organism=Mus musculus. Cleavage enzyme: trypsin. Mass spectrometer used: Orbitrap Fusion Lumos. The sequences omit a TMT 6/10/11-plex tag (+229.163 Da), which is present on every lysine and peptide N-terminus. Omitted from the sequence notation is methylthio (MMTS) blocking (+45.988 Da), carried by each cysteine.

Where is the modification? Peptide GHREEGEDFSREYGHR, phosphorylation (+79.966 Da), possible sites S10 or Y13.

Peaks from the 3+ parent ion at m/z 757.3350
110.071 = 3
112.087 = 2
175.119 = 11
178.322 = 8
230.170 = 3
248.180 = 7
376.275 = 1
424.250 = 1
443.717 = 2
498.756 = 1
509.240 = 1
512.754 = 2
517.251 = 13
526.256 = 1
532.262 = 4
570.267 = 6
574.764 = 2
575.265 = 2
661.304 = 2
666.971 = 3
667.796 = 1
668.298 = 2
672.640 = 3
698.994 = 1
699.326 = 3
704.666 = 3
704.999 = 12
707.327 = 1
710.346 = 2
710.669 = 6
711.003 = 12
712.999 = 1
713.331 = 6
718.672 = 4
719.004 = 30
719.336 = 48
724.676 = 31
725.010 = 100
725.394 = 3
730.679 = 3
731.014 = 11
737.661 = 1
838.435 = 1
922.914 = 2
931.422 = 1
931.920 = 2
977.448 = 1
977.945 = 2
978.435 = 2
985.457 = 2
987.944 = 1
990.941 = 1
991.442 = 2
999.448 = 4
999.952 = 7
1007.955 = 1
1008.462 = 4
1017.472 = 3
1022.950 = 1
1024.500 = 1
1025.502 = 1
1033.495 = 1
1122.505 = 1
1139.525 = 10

S10 carries the modification: GHREEGEDFS[Phospho]REYGHR. Ion(s) y4 at 532.262 and y5 at 661.304: match for S10, no match for Y13.

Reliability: very strong
Peak labels: H immonium 110.071, R-NH3 immonium 112.087, y1 175.119, whole tag 230.170, b2 424.250, y7-H3PO4++ 443.717, b7++ 512.754, y8-H3PO4++ 517.251, y4 532.262, b8++ 570.267, y9-H3PO4++ 574.764, y9-H3PO4++ isotope 575.265, y5 661.304, y11-H3PO4++ 667.796, y11-H3PO4++ isotope 668.298, precursor-H3PO4+++ 724.676, b5 838.435, b15-H3PO4++ 999.448, b15-H3PO4++ isotope 999.952, b7 1024.500, b7 isotope 1025.502, y8-H3PO4 1033.495, b8-NH3 1122.505, b8 1139.525